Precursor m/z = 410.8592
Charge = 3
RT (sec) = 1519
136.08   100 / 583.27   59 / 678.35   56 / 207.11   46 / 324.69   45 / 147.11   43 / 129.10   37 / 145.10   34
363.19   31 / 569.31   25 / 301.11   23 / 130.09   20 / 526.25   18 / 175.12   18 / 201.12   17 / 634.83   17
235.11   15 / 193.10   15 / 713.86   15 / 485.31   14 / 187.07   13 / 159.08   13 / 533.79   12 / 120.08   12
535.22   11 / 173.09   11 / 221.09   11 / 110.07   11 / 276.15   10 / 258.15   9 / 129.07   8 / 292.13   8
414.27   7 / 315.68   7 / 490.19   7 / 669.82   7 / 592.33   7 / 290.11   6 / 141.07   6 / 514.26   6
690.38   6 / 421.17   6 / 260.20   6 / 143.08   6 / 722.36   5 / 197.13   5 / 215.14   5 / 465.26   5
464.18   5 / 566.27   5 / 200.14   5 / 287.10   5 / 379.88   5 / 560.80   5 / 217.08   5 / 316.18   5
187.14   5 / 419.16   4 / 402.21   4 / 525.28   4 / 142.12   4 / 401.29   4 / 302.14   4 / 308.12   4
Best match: AYGENIGYSEK
Chance of being right: 0.99
Mods: none | Calculated monoisotopic mass: 1229.5564 Da | Share of listed intensity explained: 61% | Backbone bonds with an ion: 9 of 10 | Neutral mass: 1229.556 Da | Stretches of unproven order: A1-Y2
Explained peaks: 129.10 = y1-H2O, 130.09 = y1-NH3, 136.08 = immonium Y, 147.11 = y1, 159.08 = internal-GE-CO, 173.09 = y3-H2O++, 187.07 = internal-GE, 193.10 = internal-YG-CO, 207.11 = a2, 217.08 = internal-SE, 221.09 = internal-YG, 235.11 = b2, 258.15 = y2-H2O, 276.15 = y2, 290.11 = internal-GYS-H2O, 292.13 = b3, 301.11 = internal-GEN, 308.12 = internal-GYS, 363.19 = y3, 421.17 = b4, 464.18 = internal-YGEN, 526.25 = y4, 535.22 = b5, 583.27 = y5, 678.35 = y6-H2O

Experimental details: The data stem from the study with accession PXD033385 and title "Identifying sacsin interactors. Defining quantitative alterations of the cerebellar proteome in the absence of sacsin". The study's record names Homo sapiens and Mus musculus. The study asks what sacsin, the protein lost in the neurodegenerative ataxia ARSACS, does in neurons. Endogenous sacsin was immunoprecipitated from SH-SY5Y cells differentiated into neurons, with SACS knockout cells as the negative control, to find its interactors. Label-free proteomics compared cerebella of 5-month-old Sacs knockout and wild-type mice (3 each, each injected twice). Sample conditions: strain: C57BL/6; material: cerebellum; genotype: wild type; extract: whole tissue lysate (8 M urea); method: Orbitrap Exploris 480. Digestion: trypsin. How were the ions fragmented? By HCD.